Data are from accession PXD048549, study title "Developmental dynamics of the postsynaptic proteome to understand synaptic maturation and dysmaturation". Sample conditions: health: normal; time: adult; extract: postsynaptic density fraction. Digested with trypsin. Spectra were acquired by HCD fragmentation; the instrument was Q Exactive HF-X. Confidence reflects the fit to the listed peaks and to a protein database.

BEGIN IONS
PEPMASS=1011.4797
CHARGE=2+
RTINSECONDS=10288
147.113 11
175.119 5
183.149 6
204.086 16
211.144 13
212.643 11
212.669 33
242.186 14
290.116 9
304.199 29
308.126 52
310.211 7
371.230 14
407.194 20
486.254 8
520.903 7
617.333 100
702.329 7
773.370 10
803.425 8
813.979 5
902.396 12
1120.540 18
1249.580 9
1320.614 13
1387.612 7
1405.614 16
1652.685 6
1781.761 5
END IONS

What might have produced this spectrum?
{"LKEDSEAESTESVPLVC(+58.01)K": 0.99}

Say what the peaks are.
y(1) 147.11 | y(2) 308.13 | y(3) 407.19 | y(5) 617.33 | y(7) 803.43 | y(10) 1120.54 | y(11) 1249.58 | y(12) 1320.61 | b(2) 242.19 | b(3) 371.23 | b(4) 486.25 | b(6) 702.33 | b(7) 773.37 | b(8) 902.40 | b(13) 1405.61 | y(2)-H2O 290.12 | b(13)-H2O 1387.61 | int PL-CO 183.15 | int PL 211.14 | int VPL 310.21

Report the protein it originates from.
Metabotropic glycine receptor (Gpr158, Q8C419, Mus musculus), residues 861 to 878; number of other genes with the same peptide: 1.

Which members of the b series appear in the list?
b2, b3, b4, b6, b7, b8 and b13.

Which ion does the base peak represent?
The peak at m/z 617.333 belongs to y(5), i.e. the last 5 residues (PLVCK), charge 1+.

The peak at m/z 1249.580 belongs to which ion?
Ion y(11) is the peak at m/z 1249.580: the last 11 residues (ESTESVPLVCK), charge 1+.